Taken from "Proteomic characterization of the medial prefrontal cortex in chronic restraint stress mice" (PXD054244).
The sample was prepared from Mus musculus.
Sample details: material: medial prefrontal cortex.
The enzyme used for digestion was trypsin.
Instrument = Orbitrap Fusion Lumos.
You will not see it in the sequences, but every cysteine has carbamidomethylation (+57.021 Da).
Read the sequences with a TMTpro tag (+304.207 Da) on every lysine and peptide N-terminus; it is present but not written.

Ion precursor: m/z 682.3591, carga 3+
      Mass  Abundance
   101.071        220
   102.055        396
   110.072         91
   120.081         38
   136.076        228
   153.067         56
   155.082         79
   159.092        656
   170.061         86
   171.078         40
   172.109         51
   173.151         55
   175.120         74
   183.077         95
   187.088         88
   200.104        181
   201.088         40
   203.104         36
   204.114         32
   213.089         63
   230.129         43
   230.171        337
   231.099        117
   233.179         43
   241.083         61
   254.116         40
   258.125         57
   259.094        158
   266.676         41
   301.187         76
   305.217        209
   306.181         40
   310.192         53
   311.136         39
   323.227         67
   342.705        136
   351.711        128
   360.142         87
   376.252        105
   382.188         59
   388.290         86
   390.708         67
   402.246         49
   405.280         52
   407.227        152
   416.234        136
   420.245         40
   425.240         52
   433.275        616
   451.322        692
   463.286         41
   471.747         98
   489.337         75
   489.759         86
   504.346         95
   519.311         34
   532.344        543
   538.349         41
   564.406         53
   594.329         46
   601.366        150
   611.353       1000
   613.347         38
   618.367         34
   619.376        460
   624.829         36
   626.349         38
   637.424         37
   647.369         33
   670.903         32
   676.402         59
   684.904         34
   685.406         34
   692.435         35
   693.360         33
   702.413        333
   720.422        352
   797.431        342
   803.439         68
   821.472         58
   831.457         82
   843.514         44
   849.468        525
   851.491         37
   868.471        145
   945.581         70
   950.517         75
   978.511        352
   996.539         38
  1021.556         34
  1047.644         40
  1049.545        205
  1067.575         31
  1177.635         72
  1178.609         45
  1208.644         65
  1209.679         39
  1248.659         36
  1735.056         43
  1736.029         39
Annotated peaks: y2 (611.353) | y1 (451.322) | imm. W (159.092) | b1 (433.275) | b2 (532.344) | b5 (849.468) | b3 (619.376) | imm. E (102.055) | b6 (978.511) | b4 (720.422) | y3 (797.431) | b4-H2O (702.413) | imm. Q (101.071) | whole tag (305.217) | b7 (1049.545) | internal-AQ (200.104) | internal-EE (259.094) | b3-H2O (601.366) | y4 (868.471) | internal-TE (231.099) | a2 (504.346) | internal-EA-H2O (183.077) | internal-TEE (360.142) | b5-H2O (831.457) | a6 (950.517) | y3-NH3++ (390.708) | internal-TE-H2O (213.089) | internal-EE-H2O (241.083) | a5 (821.472) | internal-AW (258.125) | a1 (405.280) | internal-AQ-CO (172.109) | y2-NH3 (594.329) | y7-H2O (1178.609) | internal-AW-CO (230.129) | y2++ (306.181) | internal-EA (201.088) | y5 (996.539) | internal-TE-CO (203.104) | a7 (1021.556) | y6 (1067.575)
Candidate peptides:
1) QVSTEEAQAWCK (0.99)
Modifications: only the fixed ones; Elemental formula: C76[13C]14H143N19[15N]4O28S; Calculated monoisotopic mass: 2044.0545 Da; Error: +0.5 ppm; Explained intensity: 69%; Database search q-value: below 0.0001